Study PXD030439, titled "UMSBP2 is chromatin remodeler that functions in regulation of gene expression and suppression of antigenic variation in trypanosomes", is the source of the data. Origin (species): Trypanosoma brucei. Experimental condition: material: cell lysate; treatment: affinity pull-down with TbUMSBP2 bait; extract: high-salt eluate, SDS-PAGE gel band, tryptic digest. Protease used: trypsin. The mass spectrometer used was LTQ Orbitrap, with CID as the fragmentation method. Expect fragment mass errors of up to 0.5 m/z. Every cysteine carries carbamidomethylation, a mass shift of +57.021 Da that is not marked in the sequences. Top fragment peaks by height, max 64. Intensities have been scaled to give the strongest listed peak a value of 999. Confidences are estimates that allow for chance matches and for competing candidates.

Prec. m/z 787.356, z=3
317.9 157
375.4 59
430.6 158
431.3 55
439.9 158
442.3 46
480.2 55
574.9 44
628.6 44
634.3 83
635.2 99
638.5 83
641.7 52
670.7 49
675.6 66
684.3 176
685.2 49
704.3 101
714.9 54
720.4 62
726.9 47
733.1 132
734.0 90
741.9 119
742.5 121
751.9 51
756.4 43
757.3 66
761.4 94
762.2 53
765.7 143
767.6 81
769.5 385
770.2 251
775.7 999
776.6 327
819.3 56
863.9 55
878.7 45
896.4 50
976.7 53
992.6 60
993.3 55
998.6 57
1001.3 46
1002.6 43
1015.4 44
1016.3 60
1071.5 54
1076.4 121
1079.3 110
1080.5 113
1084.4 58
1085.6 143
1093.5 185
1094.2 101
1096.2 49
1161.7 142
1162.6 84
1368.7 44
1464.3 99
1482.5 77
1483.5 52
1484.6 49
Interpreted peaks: 634.3 = y(5), 317.9 = y(5)^2, 375.4 = y(6)^2, 439.9 = y(7)^2, 993.3 = y(8), 896.4 = y(14)^2, 684.3 = b(11)^2, 863.9 = b(14)^2, 1093.5 = b(18)^2, 733.1 = b(12)-H2O^2, 741.9 = b(12)^2 or y(12)-H2O^2
Assignment: ALQQQYQQLVEDEDRSSER, carrying a calcium ion in place of two protons (+37.947 Da) at an undetermined site, probability 40%